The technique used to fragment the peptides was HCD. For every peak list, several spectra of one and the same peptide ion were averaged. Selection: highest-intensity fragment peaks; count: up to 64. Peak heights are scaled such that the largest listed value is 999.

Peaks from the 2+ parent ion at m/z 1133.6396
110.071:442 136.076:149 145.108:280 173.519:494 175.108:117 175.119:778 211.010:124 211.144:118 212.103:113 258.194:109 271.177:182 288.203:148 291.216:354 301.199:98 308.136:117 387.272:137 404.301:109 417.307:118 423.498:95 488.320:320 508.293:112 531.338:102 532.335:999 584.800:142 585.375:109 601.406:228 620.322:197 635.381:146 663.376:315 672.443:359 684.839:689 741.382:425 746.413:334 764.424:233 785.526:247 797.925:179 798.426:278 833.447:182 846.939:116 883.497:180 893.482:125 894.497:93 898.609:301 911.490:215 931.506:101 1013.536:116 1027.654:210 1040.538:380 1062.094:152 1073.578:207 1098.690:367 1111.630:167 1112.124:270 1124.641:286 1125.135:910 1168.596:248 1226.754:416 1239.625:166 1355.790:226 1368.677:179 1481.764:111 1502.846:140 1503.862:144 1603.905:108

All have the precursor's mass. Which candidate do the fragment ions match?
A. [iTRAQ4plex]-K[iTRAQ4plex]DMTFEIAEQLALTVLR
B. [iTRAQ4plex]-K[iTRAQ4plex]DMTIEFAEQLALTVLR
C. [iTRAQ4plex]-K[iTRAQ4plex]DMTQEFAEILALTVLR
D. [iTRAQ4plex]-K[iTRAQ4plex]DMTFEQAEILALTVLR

D, namely [iTRAQ4plex]-K[iTRAQ4plex]DMTFEQAEILALTVLR.

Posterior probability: 0.99
Annotation:
  175.119 y1
  288.203 y2
  387.272 y3
  488.320 y4
  601.406 y5
  672.443 y6
  785.526 y7
  898.609 y8
  1027.654 y9
  1098.690 y10
  1226.754 y11
  1355.790 y12
  1502.846 y13
  1603.905 y14
  417.307 b1
  532.335 b2
  663.376 b3
  764.424 b4
  911.490 b5
  1040.538 b6
  1168.596 b7
  1239.625 b8
  620.322 b8++
  1368.677 b9
  684.839 b9++
  1481.764 b10
  741.382 b10++
  797.925 b11++
  833.447 b12++
  271.177 y2-NH3
  746.413 b4-H2O
  893.482 b5-H2O
  931.506 b14-H2O++
  635.381 a3
  883.497 a5
  1124.641 prec-H2O++
  1125.135 prec-NH3++
  145.108 tag ion
  798.426 b11++ iso1
  894.497 b5-H2O iso1
  1503.862 y13 iso1